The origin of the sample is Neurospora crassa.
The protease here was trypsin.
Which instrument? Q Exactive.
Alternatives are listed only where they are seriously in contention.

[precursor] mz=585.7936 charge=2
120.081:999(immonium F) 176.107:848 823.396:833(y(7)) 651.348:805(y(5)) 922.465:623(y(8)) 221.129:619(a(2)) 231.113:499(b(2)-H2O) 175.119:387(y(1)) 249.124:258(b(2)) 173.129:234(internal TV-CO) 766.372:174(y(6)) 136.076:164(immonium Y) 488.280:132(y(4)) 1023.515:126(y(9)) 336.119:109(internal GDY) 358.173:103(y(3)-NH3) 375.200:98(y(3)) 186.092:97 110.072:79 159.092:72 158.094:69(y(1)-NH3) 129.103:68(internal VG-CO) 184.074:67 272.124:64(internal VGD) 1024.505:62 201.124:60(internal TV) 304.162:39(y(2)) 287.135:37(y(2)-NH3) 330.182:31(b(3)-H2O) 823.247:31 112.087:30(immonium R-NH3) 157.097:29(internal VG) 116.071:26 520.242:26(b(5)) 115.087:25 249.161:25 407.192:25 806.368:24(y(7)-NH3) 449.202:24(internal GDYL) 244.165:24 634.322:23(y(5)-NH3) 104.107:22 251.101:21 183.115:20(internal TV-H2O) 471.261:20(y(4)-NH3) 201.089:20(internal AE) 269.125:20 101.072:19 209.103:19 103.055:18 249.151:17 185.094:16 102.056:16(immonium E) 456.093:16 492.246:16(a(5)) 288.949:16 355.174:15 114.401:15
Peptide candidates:
1) FTVGDYLAER (confidence 0.99)
Theoretical neutral mass: 1169.5717 Da | Explained intensity: 81% | Protein match: Pyruvate decarboxylase (cfp, P33287) | Observed mass: 1169.573 Da | Order not shown by the fragments: none